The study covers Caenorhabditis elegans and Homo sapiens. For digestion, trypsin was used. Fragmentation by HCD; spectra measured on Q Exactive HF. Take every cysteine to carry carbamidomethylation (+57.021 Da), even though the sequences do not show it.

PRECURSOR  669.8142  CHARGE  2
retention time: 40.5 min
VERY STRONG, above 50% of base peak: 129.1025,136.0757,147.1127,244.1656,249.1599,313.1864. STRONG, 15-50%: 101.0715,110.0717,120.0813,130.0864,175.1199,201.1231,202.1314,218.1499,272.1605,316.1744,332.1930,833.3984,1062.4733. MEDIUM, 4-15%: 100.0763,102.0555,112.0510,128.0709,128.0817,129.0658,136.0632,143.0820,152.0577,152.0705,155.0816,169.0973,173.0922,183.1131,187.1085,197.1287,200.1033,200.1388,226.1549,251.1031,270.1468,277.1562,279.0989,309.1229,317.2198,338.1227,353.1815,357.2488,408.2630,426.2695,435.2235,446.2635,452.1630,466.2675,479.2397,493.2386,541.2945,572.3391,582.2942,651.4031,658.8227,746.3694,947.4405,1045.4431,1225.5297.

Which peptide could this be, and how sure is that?
IYDNSGNEEGLK
Chance of being right: 0.99

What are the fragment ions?
immonium E (102.0555); y1-H2O (129.1025); y1-NH3 (130.0864); immonium Y (136.0757); y1 (147.1127); a2 (249.1599); b2 (277.1562); y3 (317.2198); y4 (446.2635); y7 (746.3694); y8 (833.3984); y9 (947.4405); y10-NH3 (1045.4431); y10 (1062.4733); y11 (1225.5297)